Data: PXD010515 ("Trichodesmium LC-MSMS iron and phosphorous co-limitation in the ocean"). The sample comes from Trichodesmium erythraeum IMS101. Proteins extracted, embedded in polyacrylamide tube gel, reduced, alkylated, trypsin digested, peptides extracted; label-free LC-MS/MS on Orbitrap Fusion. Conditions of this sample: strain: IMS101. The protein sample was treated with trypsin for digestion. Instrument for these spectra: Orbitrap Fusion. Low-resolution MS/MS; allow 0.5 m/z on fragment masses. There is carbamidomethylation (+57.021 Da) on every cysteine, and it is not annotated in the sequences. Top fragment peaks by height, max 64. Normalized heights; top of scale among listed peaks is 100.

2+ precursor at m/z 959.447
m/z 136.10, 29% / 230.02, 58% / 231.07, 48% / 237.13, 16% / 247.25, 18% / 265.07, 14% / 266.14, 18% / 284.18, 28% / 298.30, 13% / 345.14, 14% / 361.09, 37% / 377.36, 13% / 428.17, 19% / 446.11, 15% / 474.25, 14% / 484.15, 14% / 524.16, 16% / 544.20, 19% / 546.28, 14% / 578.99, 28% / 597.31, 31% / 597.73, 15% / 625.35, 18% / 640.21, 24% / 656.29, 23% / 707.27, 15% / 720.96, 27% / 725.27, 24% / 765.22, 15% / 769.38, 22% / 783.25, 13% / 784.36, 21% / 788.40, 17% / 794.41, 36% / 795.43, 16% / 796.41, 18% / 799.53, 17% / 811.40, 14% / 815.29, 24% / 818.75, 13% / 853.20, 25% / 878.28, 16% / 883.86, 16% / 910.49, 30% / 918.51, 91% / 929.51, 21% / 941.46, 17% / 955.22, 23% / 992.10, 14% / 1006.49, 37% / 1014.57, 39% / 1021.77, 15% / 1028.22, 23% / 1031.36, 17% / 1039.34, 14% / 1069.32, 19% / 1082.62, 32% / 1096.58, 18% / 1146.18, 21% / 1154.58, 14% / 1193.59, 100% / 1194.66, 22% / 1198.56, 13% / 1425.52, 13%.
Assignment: YTETDDPPSIETWVHK (high, 90%)
Modifications: none | Elemental formula: C86H124N20O30 | Cleavages seen: 6 of 15 | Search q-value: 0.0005 | Protein's organism: Trichodesmium erythraeum | Residues the ladder does not order: Y1-T2, E3-D6, P8-S9, E11-V14, H15-K16
Explained peaks:
237.13  a2
247.25  b2-18
265.07  b2
266.14  y2-18
284.18  y2
597.31  y10(2+)
707.27  b6-18
725.27  b6
794.41  a7
799.53  y6
1006.49  b9
1096.58  y9
1193.59  y10
1194.66  y10 13C